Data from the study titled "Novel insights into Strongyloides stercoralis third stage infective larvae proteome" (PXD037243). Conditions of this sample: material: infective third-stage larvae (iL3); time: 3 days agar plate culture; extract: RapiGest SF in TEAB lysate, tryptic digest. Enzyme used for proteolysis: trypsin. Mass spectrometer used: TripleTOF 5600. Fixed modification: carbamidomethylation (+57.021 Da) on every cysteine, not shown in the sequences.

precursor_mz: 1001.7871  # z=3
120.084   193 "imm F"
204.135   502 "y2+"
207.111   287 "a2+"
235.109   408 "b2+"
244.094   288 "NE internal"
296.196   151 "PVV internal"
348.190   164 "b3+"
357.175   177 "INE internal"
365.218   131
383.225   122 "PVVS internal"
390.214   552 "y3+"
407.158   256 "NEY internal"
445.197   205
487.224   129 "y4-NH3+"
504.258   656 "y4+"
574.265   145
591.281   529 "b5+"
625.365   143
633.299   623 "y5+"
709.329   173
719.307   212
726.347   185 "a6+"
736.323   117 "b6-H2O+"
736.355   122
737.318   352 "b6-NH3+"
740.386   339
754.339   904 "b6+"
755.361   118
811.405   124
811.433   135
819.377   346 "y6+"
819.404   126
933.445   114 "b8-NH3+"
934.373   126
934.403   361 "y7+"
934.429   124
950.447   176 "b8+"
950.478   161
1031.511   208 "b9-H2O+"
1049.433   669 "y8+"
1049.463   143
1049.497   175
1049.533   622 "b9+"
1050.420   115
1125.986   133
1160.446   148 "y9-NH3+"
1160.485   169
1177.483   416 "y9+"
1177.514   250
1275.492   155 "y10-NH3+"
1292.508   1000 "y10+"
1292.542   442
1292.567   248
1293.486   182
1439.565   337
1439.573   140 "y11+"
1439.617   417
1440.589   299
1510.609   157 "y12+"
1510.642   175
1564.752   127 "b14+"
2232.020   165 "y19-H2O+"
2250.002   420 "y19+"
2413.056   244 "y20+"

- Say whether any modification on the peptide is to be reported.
  Negative.

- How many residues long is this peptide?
  25 residues in total.

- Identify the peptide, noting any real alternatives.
  SFINEYPVVSIEDAFDQDDWENWGK (prob. 0.99)

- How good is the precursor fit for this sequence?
  Since the calculated m/z is 1001.7822, the error works out to +4.9 ppm.

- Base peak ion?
  m/z 1292.508 corresponds to y10+, i.e. the last 10 residues (DQDDWENWGK), charge 1+.

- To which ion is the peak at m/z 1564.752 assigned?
  At m/z 1564.752 the ion is b14+, which denotes the first 14 residues (SFINEYPVVSIEDA), charge 1+.

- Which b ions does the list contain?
  b2, b3, b5, b6, b8, b9 and b14.